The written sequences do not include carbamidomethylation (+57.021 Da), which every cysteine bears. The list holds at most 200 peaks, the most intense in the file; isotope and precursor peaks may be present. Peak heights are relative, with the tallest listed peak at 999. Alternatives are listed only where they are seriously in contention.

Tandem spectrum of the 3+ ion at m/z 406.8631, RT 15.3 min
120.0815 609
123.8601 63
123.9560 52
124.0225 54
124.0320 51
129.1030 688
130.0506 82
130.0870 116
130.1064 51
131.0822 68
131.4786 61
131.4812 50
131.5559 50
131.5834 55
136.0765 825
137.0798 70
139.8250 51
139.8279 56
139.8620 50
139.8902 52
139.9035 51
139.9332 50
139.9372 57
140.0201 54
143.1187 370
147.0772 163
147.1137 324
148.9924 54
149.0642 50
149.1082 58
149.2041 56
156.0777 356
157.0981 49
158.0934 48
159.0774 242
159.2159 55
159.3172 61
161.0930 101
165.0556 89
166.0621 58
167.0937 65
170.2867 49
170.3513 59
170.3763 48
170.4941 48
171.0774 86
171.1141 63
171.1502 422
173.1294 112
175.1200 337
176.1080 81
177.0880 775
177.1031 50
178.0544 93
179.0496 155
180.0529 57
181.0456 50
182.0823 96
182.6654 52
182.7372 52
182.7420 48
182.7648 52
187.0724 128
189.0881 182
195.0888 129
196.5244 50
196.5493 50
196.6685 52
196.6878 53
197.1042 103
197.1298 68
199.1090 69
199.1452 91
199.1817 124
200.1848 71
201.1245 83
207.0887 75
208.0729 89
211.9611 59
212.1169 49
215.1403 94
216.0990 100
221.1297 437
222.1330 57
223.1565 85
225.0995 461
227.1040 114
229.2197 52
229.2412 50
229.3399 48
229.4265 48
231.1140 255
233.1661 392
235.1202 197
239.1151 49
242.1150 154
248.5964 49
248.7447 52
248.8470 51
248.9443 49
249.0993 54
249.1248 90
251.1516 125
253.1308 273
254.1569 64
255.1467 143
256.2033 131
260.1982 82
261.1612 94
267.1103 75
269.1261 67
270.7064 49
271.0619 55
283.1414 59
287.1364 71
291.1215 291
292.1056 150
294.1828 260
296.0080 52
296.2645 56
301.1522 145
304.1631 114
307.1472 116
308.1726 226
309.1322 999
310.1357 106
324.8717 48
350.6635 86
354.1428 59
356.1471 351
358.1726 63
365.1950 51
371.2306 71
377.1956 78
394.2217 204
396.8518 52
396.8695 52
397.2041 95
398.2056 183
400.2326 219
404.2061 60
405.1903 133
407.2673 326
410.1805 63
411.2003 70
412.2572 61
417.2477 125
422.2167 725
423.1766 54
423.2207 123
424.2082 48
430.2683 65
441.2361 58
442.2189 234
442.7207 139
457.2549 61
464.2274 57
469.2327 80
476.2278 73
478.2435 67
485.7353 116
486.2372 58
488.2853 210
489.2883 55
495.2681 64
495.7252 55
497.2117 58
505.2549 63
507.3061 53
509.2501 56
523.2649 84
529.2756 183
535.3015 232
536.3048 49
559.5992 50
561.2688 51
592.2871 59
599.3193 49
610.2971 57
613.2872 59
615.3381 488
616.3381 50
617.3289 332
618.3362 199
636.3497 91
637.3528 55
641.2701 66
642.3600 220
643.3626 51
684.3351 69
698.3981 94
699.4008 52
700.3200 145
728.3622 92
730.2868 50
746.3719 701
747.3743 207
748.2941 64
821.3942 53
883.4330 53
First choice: TFSHEEAIER
Confidence: 99%
Not ruled out: nothing close
Modified residues: none
Elemental formula: C52H79N15O19
Calculated mass: 1217.5677 Da
Intensity explained: 18%
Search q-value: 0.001
Measured neutral mass: 1217.567 Da
Annotated peaks: y6 at 746.3719; imm. F at 120.0815; a2 at 221.1297; y1 at 175.1200; y5 at 617.3289; b2-H2O at 231.1140; y7²⁺ at 442.2189; y4 at 488.2853; y6+i at 747.3743; y5+i at 618.3362; y7²⁺+i at 442.7207; y3 at 417.2477; y8²⁺ at 485.7353; y2 at 304.1631; y6-H2O at 728.3622; b2 at 249.1248; y2-NH3 at 287.1364; y8²⁺+i at 486.2372; a2+i at 222.1330; y4+i at 489.2883; y7 at 883.4330; y5-H2O at 599.3193; y1-NH3 at 158.0934

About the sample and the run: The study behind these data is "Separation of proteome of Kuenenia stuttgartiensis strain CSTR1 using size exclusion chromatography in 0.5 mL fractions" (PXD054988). Source organism: Candidatus Kuenenia stuttgartensis. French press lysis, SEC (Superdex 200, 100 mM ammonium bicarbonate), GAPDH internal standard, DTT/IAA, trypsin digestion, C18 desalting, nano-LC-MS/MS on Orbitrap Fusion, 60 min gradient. The sample: run type: fraction series; strain: CSTR1; material: cell extract; extract: size exclusion fraction F17 (0.5 mL); fraction: F17. Digestion was done with trypsin. Measured on Orbitrap Fusion (HCD).